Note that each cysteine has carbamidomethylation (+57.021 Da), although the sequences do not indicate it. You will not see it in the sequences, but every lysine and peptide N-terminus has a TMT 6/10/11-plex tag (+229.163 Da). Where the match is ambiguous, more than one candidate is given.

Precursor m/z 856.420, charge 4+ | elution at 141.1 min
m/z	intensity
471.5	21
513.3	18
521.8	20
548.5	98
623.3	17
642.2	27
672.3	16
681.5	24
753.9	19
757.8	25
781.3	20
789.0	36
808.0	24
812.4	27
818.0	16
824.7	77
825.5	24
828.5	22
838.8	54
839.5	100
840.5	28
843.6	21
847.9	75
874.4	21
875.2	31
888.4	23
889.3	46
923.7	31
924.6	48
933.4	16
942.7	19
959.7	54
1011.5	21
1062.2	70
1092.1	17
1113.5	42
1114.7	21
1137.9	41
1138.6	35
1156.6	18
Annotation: y14++ at 888.4, y15++ at 923.7, y16++ at 959.7, b5 at 681.5, b6 at 812.4, b9 at 1113.5, b14++ at 789.0, b15++ at 824.7, b16++ at 874.4, y6-H3PO4 at 843.6, y7-NH3 at 1011.5, y15-H3PO4++ at 875.2
ID: SPPVAMETASTGM(ox)AAVPDALDHSPSST(ph)LK (prob. 30%); or SPPVAMETASTGM(ox)AAVPDALDHSPSS(ph)TLK (prob. 25%); or SPPVAMETASTGM(ox)AAVPDALDHSPS(ph)STLK (prob. 15%); or SPPVAM(ox)ETASTGMAAVPDALDHSPSST(ph)LK (prob. 10%)
Protein's organism: Mus musculus; Neutral mass: 3421.651 Da

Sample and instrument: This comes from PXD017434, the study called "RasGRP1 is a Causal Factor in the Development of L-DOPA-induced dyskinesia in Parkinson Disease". Source species: Mus musculus. Sample conditions: material: striatum; treatment: L-DOPA; extract: phosphopeptide enrichment (Fe-NTA). The protein sample was treated with trypsin for digestion. The instrument in this experiment was Orbitrap Fusion; ions were fragmented by CID. MS2 resolution: low (0.5 m/z tolerance).